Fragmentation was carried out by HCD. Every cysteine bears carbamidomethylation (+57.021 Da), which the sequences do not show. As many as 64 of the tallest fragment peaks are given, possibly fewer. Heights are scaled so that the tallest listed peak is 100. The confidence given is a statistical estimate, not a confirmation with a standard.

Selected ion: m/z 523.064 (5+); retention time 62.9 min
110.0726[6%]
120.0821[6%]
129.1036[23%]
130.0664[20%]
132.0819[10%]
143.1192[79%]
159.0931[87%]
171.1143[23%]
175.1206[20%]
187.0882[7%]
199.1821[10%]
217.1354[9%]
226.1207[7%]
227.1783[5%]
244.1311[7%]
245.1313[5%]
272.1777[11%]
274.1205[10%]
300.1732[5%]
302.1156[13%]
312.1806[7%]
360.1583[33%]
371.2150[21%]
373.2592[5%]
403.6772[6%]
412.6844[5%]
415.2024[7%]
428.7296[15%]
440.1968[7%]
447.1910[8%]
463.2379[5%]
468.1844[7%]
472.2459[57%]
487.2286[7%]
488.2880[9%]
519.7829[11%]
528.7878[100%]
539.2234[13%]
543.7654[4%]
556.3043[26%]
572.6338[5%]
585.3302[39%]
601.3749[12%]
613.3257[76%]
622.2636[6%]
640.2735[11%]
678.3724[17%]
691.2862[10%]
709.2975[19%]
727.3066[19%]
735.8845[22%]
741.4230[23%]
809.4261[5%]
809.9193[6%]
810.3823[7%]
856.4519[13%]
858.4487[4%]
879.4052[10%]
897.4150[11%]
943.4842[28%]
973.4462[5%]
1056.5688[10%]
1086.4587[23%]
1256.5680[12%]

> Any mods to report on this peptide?
No.

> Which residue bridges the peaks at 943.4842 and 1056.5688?
It works out to 113.0846, which fits leucine or isoleucine (L/I) (residue mass 113.0841).

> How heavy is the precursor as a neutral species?
Computed: 2610.284 Da. Method: (m/z − 1.00728) × 5.

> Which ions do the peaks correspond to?
175.1206 [y1 +R], 312.1806 [y2 +H], 556.3043 [y4 +PF], 613.3257 [y5 +G], 741.4230 [y6 +K], 371.2150 [y6(2+)], 856.4519 [y7 +D], 428.7296 [y7(2+)], 943.4842 [y8 +S], 472.2459 [y8(2+)], 1056.5688 [y9 +L], 528.7878 [y9(2+)], 585.3302 [y10(2+) +L], 678.3724 [y11(2+) +W], 735.8845 [y12(2+) +D], 809.4261 [y13(2+) +F], 171.1143 [b2 +AV], 810.3823 [b8], 897.4150 [b9 +S], 1256.5680 [b12 +PFD], 463.2379 [y8-H2O(2+)], 519.7829 [y9-H2O(2+)], 879.4052 [b9-H2O], 143.1192 [a2], 199.1821 [internal LL-CO], 217.1354 [internal PF-CO], 227.1783 [internal LL], 244.1311 [internal DK], 245.1313 [internal PF], 272.1777 [internal WL-CO], 274.1205 [internal DW-CO], 300.1732 [internal WL], 302.1156 [internal DW], 360.1583 [internal PFD], 415.2024 [internal DWL], 447.1910 [internal SPFD], 110.0726 [imm(H)], 120.0821 [imm(F)], 159.0931 [imm(W)]

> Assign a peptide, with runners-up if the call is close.
AVSDQHATSPFDWLLSDKGPFHR 99%

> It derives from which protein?
BMP/retinoic acid-inducible neural-specific protein 3 (BRINP3, Q76B58), residues 34 to 56.